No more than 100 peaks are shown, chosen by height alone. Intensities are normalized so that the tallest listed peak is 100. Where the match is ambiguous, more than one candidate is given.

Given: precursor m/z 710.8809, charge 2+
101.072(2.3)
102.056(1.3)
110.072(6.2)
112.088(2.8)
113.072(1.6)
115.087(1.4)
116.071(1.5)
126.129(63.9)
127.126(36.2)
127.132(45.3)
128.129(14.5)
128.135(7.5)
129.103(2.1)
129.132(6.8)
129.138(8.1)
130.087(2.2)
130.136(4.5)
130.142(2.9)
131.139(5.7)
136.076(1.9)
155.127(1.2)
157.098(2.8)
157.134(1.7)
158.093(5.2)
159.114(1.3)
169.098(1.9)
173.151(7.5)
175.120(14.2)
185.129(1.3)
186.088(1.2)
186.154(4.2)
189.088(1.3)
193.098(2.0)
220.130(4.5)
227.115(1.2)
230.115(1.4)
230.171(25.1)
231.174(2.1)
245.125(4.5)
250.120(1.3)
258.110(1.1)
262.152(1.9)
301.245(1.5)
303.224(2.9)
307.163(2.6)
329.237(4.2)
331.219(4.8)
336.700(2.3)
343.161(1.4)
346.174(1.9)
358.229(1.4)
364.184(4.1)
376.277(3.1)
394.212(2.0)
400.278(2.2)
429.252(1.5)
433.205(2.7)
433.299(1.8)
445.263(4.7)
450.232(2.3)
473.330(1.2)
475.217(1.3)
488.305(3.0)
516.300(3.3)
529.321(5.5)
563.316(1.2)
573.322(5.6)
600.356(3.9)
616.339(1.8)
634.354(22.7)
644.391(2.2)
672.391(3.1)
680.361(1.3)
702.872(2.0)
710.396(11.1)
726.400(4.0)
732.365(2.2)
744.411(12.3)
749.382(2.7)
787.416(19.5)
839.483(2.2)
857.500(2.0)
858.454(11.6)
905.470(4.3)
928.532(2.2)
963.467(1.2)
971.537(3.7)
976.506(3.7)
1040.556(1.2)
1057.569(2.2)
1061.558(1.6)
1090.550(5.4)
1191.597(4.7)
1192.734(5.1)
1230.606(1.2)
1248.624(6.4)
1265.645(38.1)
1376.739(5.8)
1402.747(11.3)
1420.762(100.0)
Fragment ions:
* 112.088 = imm R-NH3
* 126.129 = reporter
* 127.126 = reporter
* 127.132 = reporter
* 128.129 = reporter
* 128.135 = reporter
* 129.132 = reporter
* 129.138 = reporter
* 130.136 = reporter
* 130.142 = reporter
* 131.139 = reporter
* 158.093 = y1-NH3
* 175.120 = y1
* 230.171 = whole tag
* 231.174 = whole tag iso1
* 245.125 = y2-NH3
* 262.152 = y2
* 303.224 = a1
* 331.219 = b1
* 343.161 = AGVD internal
* 346.174 = y3-NH3
* 433.205 = y4-NH3
* 445.263 = b2
* 450.232 = y4
* 488.305 = a3
* 516.300 = b3
* 563.316 = y5
* 573.322 = b4
* 616.339 = y6-H2O
* 634.354 = y6
* 644.391 = a5
* 672.391 = b5
* 749.382 = y7
* 787.416 = b6
* 858.454 = b7
* 905.470 = y9
* 971.537 = b8
* 976.506 = y10
* 1040.556 = b9-H2O
* 1090.550 = y11
* 1420.762 = precursor
Rank 1: [TMT6plex]-TNAGVDAISTSR
Posterior probability: 0.99
PTMs: a TMT 6/10/11-plex tag on the N-terminus
Theoretical neutral mass: 1419.7521 Da
Cleavages seen: 10 of 11
Precursor neutral mass: 1419.747 Da
Order not shown by the fragments: S9-T10

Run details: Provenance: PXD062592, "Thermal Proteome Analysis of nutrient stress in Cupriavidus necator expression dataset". Taxon: Cupriavidus necator H16. The sample: strain: H16; material: cells. Proteolytic enzyme: trypsin. Mass spectrometer: Q Exactive. Peaks come from MaxQuant's processed lists, in which most multiply charged fragments are given as 1+.